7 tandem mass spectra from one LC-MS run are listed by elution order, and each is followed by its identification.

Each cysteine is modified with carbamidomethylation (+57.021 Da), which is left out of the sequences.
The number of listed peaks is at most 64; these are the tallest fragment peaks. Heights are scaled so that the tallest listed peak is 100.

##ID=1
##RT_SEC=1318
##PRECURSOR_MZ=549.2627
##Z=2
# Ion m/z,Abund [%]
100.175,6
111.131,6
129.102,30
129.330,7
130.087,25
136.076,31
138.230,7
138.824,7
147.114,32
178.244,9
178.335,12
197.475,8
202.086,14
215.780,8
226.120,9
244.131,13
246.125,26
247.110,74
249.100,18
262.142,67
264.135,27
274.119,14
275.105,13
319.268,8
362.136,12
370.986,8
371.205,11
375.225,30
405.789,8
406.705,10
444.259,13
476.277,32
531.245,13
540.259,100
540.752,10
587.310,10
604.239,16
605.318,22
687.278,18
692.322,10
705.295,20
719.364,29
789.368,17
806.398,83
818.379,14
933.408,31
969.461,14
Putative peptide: QYSNETIDK (prob. 0.99)
Modifications: none
Backbone bonds with an ion: 8 of 8
Explained peaks:
y1-H2O: 129.10
y1-NH3: 130.09
imm. Y: 136.08
y1: 147.11
int. SN: 202.09
y2-H2O: 244.13
y2: 262.14
a2: 264.14
b2-H2O: 274.12
b2-NH3: 275.11
b3-NH3: 362.14
y3: 375.23
y4: 476.28
precursor-H2O^2: 540.26
precursor-NH3^2: 540.75
y5-H2O: 587.31
b5-H2O: 604.24
y5: 605.32
b6-H2O: 705.30
y6: 719.36
y7-NH3: 789.37
y7: 806.40
b7-H2O: 818.38
b8-H2O: 933.41
y8: 969.46

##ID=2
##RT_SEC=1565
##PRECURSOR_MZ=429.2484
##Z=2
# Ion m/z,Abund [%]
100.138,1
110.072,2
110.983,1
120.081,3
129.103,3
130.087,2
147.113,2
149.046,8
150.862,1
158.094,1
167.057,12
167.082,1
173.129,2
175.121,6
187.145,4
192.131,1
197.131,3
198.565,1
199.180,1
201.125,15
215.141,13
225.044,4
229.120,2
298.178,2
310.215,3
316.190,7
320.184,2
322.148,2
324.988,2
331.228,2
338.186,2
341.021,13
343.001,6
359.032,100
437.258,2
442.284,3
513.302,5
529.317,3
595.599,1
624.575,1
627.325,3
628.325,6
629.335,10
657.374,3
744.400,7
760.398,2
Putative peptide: ISQSPIGR (prob. 0.99)
Modifications: none
Backbone bonds with an ion: 5 of 7
Explained peaks:
y1-NH3: 158.09
a2: 173.13
y1: 175.12
b2: 201.13
y6-H2O^2: 320.18
y4: 442.28
y5: 529.32
y6: 657.37
y7: 744.40

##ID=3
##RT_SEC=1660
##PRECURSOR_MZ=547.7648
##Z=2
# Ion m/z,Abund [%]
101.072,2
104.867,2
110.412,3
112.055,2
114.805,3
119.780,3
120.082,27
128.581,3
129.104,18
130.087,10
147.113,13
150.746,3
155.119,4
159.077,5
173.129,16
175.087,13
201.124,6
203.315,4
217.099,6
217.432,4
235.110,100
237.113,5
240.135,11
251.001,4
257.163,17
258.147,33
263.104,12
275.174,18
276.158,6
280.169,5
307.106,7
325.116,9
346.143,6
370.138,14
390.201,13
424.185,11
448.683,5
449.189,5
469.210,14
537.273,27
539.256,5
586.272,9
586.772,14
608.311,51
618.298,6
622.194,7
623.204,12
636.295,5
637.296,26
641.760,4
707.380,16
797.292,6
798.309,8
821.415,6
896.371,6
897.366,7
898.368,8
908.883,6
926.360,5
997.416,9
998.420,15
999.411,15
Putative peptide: EGSNVAFNEK (prob. 0.99)
Modifications: none
Backbone bonds with an ion: 7 of 9
Explained peaks:
imm. F: 120.08
y1-H2O: 129.10
y1-NH3: 130.09
y1: 147.11
a2: 159.08
y2-H2O: 258.15
y2: 276.16
b4-H2O: 370.14
y3: 390.20
b5-H2O: 469.21
y4: 537.27
precursor-NH3^2: 539.26
y5: 608.31
y6: 707.38
y7: 821.42

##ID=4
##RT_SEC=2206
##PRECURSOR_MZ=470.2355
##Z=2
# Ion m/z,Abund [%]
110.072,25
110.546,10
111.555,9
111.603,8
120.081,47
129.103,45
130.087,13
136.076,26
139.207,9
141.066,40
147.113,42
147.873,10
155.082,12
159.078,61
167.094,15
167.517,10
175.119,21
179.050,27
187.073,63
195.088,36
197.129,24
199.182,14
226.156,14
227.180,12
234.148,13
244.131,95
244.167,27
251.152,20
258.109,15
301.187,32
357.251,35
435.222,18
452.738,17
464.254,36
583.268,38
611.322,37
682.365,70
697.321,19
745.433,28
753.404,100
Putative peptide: GEAAFYGPK (prob. 0.99)
Modifications: none
Backbone bonds with an ion: 7 of 8
Explained peaks:
imm. F: 120.08
y1-H2O: 129.10
y1-NH3: 130.09
imm. Y: 136.08
y1: 147.11
int. GP: 155.08
a2: 159.08
b2: 187.07
y2-H2O: 226.16
y2: 244.17
b3: 258.11
y3: 301.19
y4: 464.25
y5: 611.32
y6: 682.37
y7: 753.40

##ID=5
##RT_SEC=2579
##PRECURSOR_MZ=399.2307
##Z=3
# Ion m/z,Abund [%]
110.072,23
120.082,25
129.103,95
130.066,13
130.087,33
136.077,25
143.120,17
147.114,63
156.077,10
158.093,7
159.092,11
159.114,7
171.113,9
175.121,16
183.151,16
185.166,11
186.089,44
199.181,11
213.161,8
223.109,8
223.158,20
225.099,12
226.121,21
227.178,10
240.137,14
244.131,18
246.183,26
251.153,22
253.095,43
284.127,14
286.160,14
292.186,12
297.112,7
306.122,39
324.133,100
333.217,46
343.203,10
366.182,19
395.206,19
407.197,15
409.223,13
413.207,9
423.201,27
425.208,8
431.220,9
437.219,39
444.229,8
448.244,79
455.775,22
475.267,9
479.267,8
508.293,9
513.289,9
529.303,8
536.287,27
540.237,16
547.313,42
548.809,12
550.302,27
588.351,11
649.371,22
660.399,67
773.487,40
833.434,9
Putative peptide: VADHILVDSVK (prob. 0.99)
Modifications: none
Backbone bonds with an ion: 10 of 10
Explained peaks:
imm. H: 110.07
y1-H2O: 129.10
y1-NH3: 130.09
a2: 143.12
y1: 147.11
b2: 171.11
y2: 246.18
int. ADH: 324.13
y3: 333.22
int. DHI: 366.18
a4: 395.21
b4: 423.20
y4-NH3: 431.22
int. ADHI: 437.22
y4: 448.24
y8^2: 455.78
int. DHIL: 479.27
a5: 508.29
y9^2: 513.29
y5-H2O: 529.30
b5: 536.29
y5: 547.31
y10^2: 548.81
b6: 649.37
y6: 660.40
y7: 773.49

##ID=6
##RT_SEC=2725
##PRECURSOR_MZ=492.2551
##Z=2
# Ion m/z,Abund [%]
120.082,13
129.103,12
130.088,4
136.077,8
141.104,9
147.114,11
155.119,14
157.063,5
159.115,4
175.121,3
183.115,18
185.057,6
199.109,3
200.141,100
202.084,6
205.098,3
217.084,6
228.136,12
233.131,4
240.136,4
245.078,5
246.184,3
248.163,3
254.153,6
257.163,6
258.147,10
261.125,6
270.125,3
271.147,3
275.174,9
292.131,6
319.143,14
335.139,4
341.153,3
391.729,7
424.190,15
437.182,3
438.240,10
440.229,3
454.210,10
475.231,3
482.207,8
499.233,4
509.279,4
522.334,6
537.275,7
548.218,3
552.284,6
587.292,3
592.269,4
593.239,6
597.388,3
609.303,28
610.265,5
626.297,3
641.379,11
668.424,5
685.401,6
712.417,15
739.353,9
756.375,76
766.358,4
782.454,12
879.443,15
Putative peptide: NIFGNYQK (prob. 0.99)
Modifications: none
Backbone bonds with an ion: 6 of 7
Explained peaks:
imm. F: 120.08
y1-H2O: 129.10
y1-NH3: 130.09
imm. Y: 136.08
y1: 147.11
a2: 200.14
int. FG: 205.10
b2: 228.14
y2-H2O: 257.16
y2-NH3: 258.15
y2: 275.17
int. YQ: 292.13
int. FGN: 319.14
int. GNY: 335.14
y3: 438.24
int. FGNY: 482.21
y4: 552.28
y5: 609.30
y6-NH3: 739.35
y6: 756.38

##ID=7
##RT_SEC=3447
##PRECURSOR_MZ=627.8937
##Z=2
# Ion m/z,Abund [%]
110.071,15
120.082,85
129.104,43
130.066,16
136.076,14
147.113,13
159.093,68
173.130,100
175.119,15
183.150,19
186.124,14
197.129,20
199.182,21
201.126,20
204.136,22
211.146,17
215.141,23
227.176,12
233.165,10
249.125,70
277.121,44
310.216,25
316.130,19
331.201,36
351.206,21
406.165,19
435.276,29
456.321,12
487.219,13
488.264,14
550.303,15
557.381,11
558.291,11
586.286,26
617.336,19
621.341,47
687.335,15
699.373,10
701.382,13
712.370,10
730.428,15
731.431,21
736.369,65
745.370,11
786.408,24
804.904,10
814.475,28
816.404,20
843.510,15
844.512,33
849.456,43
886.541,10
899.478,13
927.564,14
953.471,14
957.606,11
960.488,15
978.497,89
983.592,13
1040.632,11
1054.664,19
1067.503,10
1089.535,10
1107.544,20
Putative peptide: LTLILEQLPSK (prob. 0.90)
Modifications: none
Backbone bonds with an ion: 6 of 10
Explained peaks:
y1-H2O: 129.10
y1: 147.11
b2-H2O: 197.13
b2: 215.14
b3-H2O: 310.22
y3: 331.20
y6: 701.38
y7: 814.48
y8: 927.56
y9: 1040.63
Likely also present: FEELNADLFR/2 at m/z 627.32, with y1 175.12, b2 277.12, b3 406.17, y3 435.28, y4 550.30, y5 621.34

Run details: Proteins were proteolysed with trypsin. Spectra were acquired by HCD fragmentation; the instrument was Orbitrap Fusion Lumos.